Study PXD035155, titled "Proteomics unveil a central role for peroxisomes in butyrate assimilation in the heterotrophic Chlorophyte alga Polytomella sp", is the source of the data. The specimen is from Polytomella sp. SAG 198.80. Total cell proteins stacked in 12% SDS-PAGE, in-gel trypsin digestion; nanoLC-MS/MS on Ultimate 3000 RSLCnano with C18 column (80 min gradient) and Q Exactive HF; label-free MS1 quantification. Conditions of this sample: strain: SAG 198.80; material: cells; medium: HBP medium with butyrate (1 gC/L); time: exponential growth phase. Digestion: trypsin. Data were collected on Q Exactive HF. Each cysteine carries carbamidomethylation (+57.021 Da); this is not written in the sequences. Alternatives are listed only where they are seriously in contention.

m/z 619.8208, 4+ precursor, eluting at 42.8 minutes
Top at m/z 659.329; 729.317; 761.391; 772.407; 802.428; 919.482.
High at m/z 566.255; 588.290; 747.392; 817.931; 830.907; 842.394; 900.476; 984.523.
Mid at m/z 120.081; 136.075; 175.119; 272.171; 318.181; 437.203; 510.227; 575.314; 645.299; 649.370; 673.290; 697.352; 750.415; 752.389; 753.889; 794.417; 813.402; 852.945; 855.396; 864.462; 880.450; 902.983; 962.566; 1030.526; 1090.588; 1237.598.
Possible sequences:
  GSIDHYVTPIRPGQILYEFDR, 0.99
PTMs: none
Chemical formula: C113H170N30O33
Share of listed intensity explained: 47%
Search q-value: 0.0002
Precursor neutral mass: 2475.254 Da
Order taken from the database: G1-H5, I10-R11, P12-G13, E18-D20
Annotation:
y13²⁺: 802.428
b14²⁺: 761.391
y5: 729.317
b15²⁺: 817.931
y6: 842.394
y4: 566.255
b6: 673.290
y10: 1237.598
y14²⁺: 852.945
y12²⁺: 753.889
b14-H2O²⁺: 752.389
int(PIRPGQ): 649.370
imm F: 120.081
a6: 645.299
b8²⁺: 437.203
imm Y: 136.075
b8-H2O: 855.396
y1: 175.119
b5: 510.227
b13²⁺: 697.352